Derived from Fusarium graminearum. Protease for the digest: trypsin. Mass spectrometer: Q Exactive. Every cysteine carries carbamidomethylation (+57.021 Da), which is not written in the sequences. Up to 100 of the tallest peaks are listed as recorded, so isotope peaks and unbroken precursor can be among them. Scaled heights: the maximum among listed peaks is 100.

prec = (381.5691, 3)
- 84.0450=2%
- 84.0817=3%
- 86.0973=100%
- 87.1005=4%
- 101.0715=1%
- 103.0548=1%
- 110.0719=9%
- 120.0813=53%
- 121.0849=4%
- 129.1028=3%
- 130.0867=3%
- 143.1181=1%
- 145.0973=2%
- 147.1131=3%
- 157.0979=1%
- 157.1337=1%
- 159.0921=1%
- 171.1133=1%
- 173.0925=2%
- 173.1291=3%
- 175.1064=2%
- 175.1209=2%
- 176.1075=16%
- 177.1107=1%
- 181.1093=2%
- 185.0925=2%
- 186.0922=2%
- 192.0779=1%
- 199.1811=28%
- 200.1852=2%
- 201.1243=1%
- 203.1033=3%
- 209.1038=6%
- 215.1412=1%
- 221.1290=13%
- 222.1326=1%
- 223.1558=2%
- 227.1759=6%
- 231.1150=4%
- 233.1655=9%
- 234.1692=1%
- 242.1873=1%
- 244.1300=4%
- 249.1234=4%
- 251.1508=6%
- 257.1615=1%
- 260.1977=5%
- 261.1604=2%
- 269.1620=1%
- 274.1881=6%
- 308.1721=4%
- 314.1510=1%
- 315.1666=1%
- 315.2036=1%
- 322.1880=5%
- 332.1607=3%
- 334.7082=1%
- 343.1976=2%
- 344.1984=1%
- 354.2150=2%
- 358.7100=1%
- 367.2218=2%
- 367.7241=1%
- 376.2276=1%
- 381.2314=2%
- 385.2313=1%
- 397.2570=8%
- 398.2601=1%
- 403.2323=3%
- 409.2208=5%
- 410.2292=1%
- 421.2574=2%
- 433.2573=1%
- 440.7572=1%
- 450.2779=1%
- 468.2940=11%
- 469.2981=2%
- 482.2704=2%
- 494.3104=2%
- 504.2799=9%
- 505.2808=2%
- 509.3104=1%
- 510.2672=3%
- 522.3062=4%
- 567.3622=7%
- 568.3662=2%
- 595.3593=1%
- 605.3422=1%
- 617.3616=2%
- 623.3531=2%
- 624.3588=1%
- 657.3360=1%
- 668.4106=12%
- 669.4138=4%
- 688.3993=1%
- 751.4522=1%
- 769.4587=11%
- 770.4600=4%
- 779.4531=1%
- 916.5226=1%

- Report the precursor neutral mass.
  1141.685 Da = 3 × (m/z − 1.00728).

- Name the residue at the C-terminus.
  K, lysine.

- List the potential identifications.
  LLFTTVAHLK (0.99)

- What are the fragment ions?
  84.0817 -> Imm-K-17 | 86.0973 -> Imm-L/I | 87.1005 -> Imm-L/I 13C | 110.0719 -> Imm-H | 120.0813 -> Imm-F | 121.0849 -> Imm-F 13C | 129.1028 -> y1-18 | 130.0867 -> y1-17 | 143.1181 -> int(VA-28) | 147.1131 -> y1 | 171.1133 -> int(VA) | 173.1291 -> int(TV-28) | 175.1064 -> int(TT-28) | 181.1093 -> int(AH-28) | 185.0925 -> int(TT-18) | 199.1811 -> a2 | 200.1852 -> a2 13C | 201.1243 -> int(TV) | 203.1033 -> int(TT) | 209.1038 -> int(AH) | 221.1290 -> int(FT-28) | 222.1326 -> int(FT-28) 13C | 223.1558 -> int(HL-28) | 227.1759 -> b2 | 231.1150 -> int(FT-18) | 233.1655 -> int(LF-28) | 234.1692 -> int(LF-28) 13C | 242.1873 -> y2-18 | 249.1234 -> int(FT) | 251.1508 -> int(HL) | 260.1977 -> y2 | 261.1604 -> int(LF) | 308.1721 -> int(VAH) | 322.1880 -> int(AHL) | 334.7082 -> y6^2 | 376.2276 -> y7-18^2 | 385.2313 -> y7^2 | 397.2570 -> y3 | 398.2601 -> y3 13C | 409.2208 -> int(TVAH) | 421.2574 -> int(VAHL) | 468.2940 -> y4 | 469.2981 -> y4 13C | 567.3622 -> y5 | 568.3662 -> y5 13C | 668.4106 -> y6 | 669.4138 -> y6 13C | 751.4522 -> y7-18 | 769.4587 -> y7 | 770.4600 -> y7 13C | 916.5226 -> y8
Likely also present: TAAVLAITEVR/3 at m/z 381.90, with 173.0925 -> b2 | 175.1209 -> y1 | 244.1300 -> b3 | 274.1881 -> y2 | 343.1976 -> b4 | 403.2323 -> y3 | 504.2799 -> y4 | 617.3616 -> y5 | 688.3993 -> y6